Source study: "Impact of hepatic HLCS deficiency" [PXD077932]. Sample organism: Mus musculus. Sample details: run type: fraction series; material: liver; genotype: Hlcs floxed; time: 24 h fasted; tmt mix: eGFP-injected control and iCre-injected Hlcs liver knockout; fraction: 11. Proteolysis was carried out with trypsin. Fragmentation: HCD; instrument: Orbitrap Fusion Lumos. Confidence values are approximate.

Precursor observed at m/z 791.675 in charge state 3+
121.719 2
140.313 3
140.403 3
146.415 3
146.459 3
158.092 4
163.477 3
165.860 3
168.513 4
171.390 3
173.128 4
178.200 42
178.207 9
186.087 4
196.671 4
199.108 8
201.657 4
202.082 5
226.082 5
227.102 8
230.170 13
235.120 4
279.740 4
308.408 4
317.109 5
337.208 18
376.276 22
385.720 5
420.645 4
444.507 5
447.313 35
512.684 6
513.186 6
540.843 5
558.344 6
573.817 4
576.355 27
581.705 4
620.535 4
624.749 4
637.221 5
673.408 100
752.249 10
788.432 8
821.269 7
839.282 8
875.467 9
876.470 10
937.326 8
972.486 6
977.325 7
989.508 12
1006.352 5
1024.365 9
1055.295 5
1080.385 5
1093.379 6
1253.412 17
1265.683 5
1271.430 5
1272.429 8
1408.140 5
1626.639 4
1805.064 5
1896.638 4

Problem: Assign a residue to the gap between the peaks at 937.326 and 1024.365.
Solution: The interval measures 87.039 and matches serine (S), residue mass 87.032.

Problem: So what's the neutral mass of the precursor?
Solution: Evaluating 3 × (m/z − 1.00728) gives 2372.003 Da.

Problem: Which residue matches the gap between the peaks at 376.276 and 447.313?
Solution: Gap 71.037: alanine (A), residue mass 71.037.

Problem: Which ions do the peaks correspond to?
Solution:
mz,ion
158.092,a2
186.087,b2
199.108,int(PE-CO)
202.082,int(NS)
227.102,int(PE)
230.170,tag ion
235.120,int(PH)
317.109,int(NSD)
337.208,y4 2+
376.276,y1
385.720,y5-H2O 2+
447.313,y2
512.684,b10 2+
513.186,b10 2+ M+1
558.344,y3-H2O
576.355,y3
637.221,int(PHGDDD)
673.408,y4
788.432,y5
875.467,y6
937.326,b9
972.486,y7-NH3
989.508,y7
1006.352,b10-H2O
1024.365,b10
1253.412,b12-H2O
1271.430,b12

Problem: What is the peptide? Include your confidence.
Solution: NAPHGDDDDSC[Carbamidomethyl]SINSDPEAK[TMT6plex]
Certainty: 99%

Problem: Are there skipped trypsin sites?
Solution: Count: 0.

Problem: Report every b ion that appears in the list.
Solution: b2, b9, b10 and b12.